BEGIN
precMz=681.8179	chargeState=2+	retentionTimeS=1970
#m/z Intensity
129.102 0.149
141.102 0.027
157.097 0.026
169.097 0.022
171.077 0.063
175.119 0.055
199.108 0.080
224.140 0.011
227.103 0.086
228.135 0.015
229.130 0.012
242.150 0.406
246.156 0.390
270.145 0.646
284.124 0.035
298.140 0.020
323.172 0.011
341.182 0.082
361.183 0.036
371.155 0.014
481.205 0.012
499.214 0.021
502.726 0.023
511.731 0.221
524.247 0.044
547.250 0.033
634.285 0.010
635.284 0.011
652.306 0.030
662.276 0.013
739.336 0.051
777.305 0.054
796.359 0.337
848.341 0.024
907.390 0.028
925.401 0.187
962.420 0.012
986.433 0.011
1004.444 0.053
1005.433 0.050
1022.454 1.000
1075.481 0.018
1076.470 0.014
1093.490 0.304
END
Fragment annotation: 175.119 (y(1) +R) | 246.156 (y(2) +A) | 361.183 (y(3) +D) | 524.247 (y(4) +Y) | 652.306 (y(5) +Q) | 739.336 (y(6) +S) | 796.359 (y(7) +G) | 925.401 (y(8) +E) | 1022.454 (y(9) +P) | 511.731 (y(9)++) | 1093.490 (y(10) +A) | 547.250 (y(10)++) | 171.077 (b(2) +[Acetyl]-AG) | 270.145 (b(3) +V) | 341.182 (b(4) +A) | 229.130 (y(2)-NH3) | 635.284 (y(5)-NH3) | 907.390 (y(8)-H2O) | 1004.444 (y(9)-H2O) | 1005.433 (y(9)-NH3) | 502.726 (y(9)-H2O++) | 1075.481 (y(10)-H2O) | 1076.470 (y(10)-NH3) | 323.172 (b(4)-H2O) | 242.150 (a(3)) | 129.102 (int GV-CO) | 141.102 (int AP-CO) | 157.097 (int GV) | 169.097 (int AP) | 199.108 (int PE-CO) | 227.103 (int PE) | 228.135 (int GVA) | 284.124 (int PEG) | 298.140 (int APE) | 371.155 (int PEGS) | 499.214 (int PEGSQ) | 662.276 (int PEGSQY)
Assignment: [Acetyl]-AGVAPEGSQYDAR
Confidence in the match: 99%
PTMs: acetylation on the N-terminus; Formula: C57H87N17O22; Calculated monoisotopic mass: 1361.6212 Da; Mass error: +0.1 ppm; Matched intensity: 97%; Bonds covered: 11 of 12; Residues the ladder does not order: A1-G2

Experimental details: Digestion: trypsin. Data were collected with HCD fragmentation on Orbitrap Fusion.